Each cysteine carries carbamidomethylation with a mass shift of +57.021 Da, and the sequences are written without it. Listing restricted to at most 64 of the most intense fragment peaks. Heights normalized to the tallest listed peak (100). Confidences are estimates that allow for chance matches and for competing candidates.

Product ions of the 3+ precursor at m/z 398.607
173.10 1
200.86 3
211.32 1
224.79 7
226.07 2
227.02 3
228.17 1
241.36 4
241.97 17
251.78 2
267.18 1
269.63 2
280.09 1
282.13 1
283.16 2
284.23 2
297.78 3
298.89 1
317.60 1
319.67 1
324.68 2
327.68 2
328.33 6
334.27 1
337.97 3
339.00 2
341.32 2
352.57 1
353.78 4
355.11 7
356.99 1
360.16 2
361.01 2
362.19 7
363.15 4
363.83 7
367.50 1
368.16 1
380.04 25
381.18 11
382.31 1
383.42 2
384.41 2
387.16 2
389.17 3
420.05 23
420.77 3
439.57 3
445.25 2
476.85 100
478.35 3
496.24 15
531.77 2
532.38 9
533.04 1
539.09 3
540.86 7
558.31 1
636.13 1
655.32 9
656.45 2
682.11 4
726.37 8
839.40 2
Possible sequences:
#1 LQILAPIIKGK (prob. 0.99)
Theoretical neutral mass: 1192.7907 Da; Share of listed intensity explained: 59%; Backbone bonds with an ion: 7 of 10; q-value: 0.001; Species: Trichococcus patagoniensis; Precursor neutral mass: 1192.799 Da; Residues whose order the peaks leave open: P6-I7, I8-K9, G10-K11
Annotation: y(4) 445.25, y(6) 655.32, y(6)^2+ 328.33, y(7) 726.37, y(7)^2+ 363.83, y(8)^2+ 420.05, y(9)^2+ 476.85, y(10)^2+ 540.86, b(2) 241.97, b(3) 355.11, b(9)^2+ 496.24, y(10)-NH3^2+ 532.38, y(6) iso1 656.45

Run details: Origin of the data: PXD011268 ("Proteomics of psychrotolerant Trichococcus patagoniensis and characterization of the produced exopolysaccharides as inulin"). The sample was obtained from Trichococcus patagoniensis. Proteins were subjected to digestion with trypsin. The instrument in this experiment was LTQ Orbitrap; ions were fragmented by CID. Fragment tolerance: 0.5 m/z.